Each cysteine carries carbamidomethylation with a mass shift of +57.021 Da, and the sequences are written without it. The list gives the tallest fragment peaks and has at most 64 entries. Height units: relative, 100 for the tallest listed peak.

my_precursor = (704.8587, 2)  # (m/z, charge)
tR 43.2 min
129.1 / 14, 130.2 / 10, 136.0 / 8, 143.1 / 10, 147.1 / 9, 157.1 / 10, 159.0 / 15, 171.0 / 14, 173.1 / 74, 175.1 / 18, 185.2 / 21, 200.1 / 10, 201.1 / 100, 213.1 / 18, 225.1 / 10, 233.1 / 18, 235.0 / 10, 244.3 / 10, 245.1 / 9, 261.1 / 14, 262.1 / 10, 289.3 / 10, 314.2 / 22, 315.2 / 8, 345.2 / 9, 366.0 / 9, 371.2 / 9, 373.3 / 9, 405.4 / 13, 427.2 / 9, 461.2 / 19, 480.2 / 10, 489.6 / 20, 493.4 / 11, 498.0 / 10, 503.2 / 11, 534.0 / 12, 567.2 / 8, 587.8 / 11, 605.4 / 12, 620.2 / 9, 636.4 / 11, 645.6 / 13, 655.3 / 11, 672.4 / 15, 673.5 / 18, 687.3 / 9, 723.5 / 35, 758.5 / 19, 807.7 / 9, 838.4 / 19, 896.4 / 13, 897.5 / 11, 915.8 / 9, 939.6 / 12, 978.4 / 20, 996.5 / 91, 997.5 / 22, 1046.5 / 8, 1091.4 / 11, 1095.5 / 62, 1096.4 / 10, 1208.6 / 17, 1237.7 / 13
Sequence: TVIVGTDGSVSSMR [0.98]
Elemental formula: C57H101N17O22S | Theoretical neutral mass: 1407.7028 Da | Explained intensity: 46% | Backbone bonds with an ion: 8 of 13 | Neutral mass: 1407.703 Da | Order taken from the database: T1-V2, G8-V10, S11-M13
Assigned peaks: y(1)-H2O = 157.1, a(2) = 173.1, y(1) = 175.1, b(2) = 201.1, b(3) = 314.2, y(4) = 480.2, y(7) = 723.5, y(8) = 838.4, y(9) = 939.6, y(10) = 996.5, y(10)+i = 997.5, y(11) = 1095.5, y(11)+i = 1096.4, y(12) = 1208.6

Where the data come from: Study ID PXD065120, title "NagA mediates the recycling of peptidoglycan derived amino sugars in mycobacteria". The biological material was derived from Mycolicibacterium smegmatis. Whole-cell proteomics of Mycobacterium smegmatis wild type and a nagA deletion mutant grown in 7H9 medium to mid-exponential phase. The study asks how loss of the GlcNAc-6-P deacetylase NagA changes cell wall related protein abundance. The sample: material: whole cells; medium: Middlebrook 7H9; time: mid-exponential phase (OD600 0.8); genotype: nagA deletion mutant. Proteolysis was carried out with trypsin. Mass spectrometer used: Orbitrap Fusion. The fragment scans are low resolution (about ±0.5 m/z).